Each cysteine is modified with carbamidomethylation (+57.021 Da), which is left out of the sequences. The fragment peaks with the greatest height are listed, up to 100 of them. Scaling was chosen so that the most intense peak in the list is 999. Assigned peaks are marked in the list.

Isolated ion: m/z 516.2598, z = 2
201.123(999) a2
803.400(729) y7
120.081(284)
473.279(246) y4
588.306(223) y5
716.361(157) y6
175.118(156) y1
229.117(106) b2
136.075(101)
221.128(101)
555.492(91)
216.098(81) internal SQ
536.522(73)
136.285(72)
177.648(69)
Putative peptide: DISQDNALR - 99%
Modifications: none; Elemental formula: C41H70N14O17; Theoretical neutral mass: 1030.5043 Da; Precursor error: +0.7 ppm; Matched intensity: 77%; Bonds covered: 5 of 8; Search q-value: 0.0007; Protein match: SH3 domain-binding glutamic acid-rich-like protein 3 (SH3BGRL3, Q9H299); Species: Homo sapiens; Specificity: one end was not made by the enzyme

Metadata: The sample was obtained from Homo sapiens. Digestion protease: trypsin. These are HCD spectra acquired on LTQ Orbitrap Elite.